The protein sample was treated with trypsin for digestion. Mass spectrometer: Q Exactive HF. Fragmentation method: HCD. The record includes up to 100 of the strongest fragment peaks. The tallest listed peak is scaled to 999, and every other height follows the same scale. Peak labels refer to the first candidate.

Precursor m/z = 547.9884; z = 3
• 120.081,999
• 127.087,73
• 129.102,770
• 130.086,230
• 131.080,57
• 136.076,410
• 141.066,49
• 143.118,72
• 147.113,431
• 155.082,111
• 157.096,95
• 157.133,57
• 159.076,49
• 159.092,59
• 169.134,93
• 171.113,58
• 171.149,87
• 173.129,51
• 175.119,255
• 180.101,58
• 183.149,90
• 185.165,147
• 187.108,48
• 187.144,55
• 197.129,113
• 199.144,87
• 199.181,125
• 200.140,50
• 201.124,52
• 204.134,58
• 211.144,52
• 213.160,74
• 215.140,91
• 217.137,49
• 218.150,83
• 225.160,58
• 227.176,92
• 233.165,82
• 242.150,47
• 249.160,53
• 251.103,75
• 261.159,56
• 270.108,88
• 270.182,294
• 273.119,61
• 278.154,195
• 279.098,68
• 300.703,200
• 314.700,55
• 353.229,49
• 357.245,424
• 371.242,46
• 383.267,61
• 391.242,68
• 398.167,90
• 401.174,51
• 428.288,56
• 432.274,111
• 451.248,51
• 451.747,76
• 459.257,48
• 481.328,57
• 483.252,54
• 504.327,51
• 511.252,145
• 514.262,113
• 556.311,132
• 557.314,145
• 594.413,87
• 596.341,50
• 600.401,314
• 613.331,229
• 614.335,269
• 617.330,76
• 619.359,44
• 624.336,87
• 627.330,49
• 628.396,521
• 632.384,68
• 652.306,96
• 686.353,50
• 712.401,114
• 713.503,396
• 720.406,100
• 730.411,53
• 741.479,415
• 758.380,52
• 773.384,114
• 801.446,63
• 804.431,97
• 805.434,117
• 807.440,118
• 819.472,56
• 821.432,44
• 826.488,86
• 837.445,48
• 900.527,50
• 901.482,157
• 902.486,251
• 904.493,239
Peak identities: 147.113 -> y1 | 278.154 -> y2 | 391.242 -> y3 | 504.327 -> y4 | 632.384 -> y5 | 804.431 -> y7 | 901.482 -> y8 | 451.248 -> y8 2+ | 557.314 -> y10 2+ | 432.274 -> b3 | 628.396 -> b5 | 314.700 -> b5 2+ | 741.479 -> b6 | 371.242 -> b6 2+ | 129.102 -> y1-H2O | 130.086 -> y1-NH3 | 600.401 -> a5 | 270.108 -> int PGD | 353.229 -> int RPV | 398.167 -> int PGDQ | 481.328 -> int KRPV | 511.252 -> int PGDQL | 624.336 -> int PGDQLI | 120.081 -> imm. F
Proposed peptide: FKRPVIPGDQLIMK
Chance of being right: 0.99
Modified residues: none | Chemical formula: C76H128N20O18S | Calculated monoisotopic mass: 1640.9436 Da | Error: -0.2 ppm | Share of listed intensity explained: 40% | Backbone bonds with an ion: 10 of 13 | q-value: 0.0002 | Order not fixed by the main ion series: F1-R3, G8-D9